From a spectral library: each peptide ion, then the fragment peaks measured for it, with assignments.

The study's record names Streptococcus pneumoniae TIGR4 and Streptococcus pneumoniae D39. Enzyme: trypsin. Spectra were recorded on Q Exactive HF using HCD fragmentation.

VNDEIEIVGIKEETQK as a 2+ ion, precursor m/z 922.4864
1031.573; 100 [y9] / 329.143; 77 [b3] / 932.492; 72 [y8] / 1273.681; 61 [y11] / 458.186; 56 [b4]
1144.658; 52 [y10] / 359.114; 42 / 214.117; 41 [b2] / 230.075; 40 [internal ND] / 700.296; 39
762.425; 37 / 1145.623; 34 / 634.313; 28 [y5] / 245.076; 26 [internal DE] / 278.608; 26
134.080; 23
Posterior probability: 0.99

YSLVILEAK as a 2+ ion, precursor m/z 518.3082
136.076; 100 [immonium Y] / 86.096; 55 [immonium L/I] / 299.060; 39 / 223.107; 29 [a2] / 573.361; 23 [y5]
415.036; 20 / 218.150; 20 [y2] / 185.164; 20 / 329.176; 19 [y3-H2O] / 344.977; 17
149.045; 17 / 460.271; 16 [y4] / 347.192; 13 [y3] / 251.101; 12 [b2] / 178.087; 12
177.843; 11
Posterior probability: 0.99

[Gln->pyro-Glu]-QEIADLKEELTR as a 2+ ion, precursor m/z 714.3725
647.336; 100 [y5] / 775.436; 84 [y6] / 888.517; 57 [y7] / 129.102; 53 / 354.169; 48 [b3]
175.119; 44 [y1] / 444.759; 44 [y7^2+] / 518.297; 34 [y4] / 1003.542; 29 [y8] / 1074.540; 29
223.037; 24 / 441.569; 24 / 203.375; 22
Posterior probability: 0.99